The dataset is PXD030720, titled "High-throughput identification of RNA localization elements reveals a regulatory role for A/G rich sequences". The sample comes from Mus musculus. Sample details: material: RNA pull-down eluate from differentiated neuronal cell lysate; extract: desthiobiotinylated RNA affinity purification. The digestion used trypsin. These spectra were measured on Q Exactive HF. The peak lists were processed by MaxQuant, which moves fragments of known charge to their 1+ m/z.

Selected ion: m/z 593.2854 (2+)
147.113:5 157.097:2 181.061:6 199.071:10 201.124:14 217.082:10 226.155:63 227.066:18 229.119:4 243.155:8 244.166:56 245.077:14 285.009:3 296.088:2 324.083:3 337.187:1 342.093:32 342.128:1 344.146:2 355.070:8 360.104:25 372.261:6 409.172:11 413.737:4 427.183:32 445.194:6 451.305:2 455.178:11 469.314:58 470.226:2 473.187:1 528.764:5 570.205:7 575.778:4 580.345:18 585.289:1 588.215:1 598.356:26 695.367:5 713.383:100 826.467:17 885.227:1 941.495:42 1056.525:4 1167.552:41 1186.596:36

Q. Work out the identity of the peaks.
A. y6 713.383 | y2-H2O 226.155 | y4 469.314 | y2 244.166 | y8 941.495 | b3-H2O 342.093 | y5 598.356 | b3 360.104 | b2-H2O 227.066 | y5-H2O 580.345 | y7 826.467 | b2 245.077 | internal-DI-CO 201.124 | b4-H2O 455.178 | a2 217.082 | b5-H2O 570.205 | y3 372.261 | a4 445.194 | y6-H2O 695.367 | y1 147.113 | y9++ 528.764 | internal-DI 229.119 | y7++ 413.737 | y9 1056.525 | internal-DDI 344.146 | internal-DEPK 470.226 | y4-H2O 451.305 | b5 588.215 | b4 473.187 | internal-DEP 342.128

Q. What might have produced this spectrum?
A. EDDIDEPKPK
Certainty: 0.99